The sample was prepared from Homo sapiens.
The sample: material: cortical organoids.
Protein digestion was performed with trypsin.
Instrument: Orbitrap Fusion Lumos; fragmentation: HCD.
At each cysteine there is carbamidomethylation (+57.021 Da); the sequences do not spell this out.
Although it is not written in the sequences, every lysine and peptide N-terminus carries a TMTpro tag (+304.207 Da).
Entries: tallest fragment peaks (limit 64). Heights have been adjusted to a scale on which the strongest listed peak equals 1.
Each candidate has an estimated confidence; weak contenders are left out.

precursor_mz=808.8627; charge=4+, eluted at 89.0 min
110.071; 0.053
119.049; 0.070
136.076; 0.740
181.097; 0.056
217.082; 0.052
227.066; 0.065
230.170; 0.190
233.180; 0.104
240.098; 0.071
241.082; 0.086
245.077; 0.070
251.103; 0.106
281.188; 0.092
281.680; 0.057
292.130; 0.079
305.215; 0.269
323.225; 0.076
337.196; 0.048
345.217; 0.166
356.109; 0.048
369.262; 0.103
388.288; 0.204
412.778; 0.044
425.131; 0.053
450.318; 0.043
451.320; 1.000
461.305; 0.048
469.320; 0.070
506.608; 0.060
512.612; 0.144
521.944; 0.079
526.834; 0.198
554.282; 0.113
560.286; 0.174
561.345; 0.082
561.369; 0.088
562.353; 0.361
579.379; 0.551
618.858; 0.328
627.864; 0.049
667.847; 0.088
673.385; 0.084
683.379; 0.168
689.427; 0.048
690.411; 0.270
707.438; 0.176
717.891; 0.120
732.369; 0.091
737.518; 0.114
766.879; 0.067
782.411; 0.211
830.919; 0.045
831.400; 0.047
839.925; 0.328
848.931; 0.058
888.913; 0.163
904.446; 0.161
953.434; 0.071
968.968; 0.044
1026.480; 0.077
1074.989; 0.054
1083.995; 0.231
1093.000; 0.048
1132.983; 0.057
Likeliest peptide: KSLDS(ph)DES(ph)EDEEDDYQQK - near certain, 98%
Modified residues: phosphorylation on S5 and phosphorylation on S8
Formula: C110[13C]21H207N25[15N]6O58P2
Calculated monoisotopic mass: 3231.4203 Da
Bond coverage: 9 of 17
Taxon: Homo sapiens
Observed mass: 3231.422 Da
Fragment matches: 451.320 is y1+; 579.379 is y2+; 707.438 is y3+; 737.518 is b1+; 369.262 is b1++; 412.778 is b2++; 469.320 is b3++; 526.834 is b4++; 667.847 is b6++; 732.369 is b7++; 561.369 is y2-H2O+; 562.353 is y2-NH3+; 281.680 is y2-NH3++; 689.427 is y3-H2O+; 690.411 is y3-NH3+; 561.345 is b5-H3PO4++; 618.858 is b6-H3PO4++; 683.379 is b7-H3PO4++; 766.879 is b8-H3PO4++; 831.400 is b9-H3PO4++; 888.913 is b10-H3PO4++; 953.434 is b11-H3PO4++; 1132.983 is b14-H3PO4++; 217.082 is int DE-CO; 227.066 is int DE-H2O; 245.077 is int DE; 292.130 is int YQ; 136.076 is imm Y; 305.215 is tag ion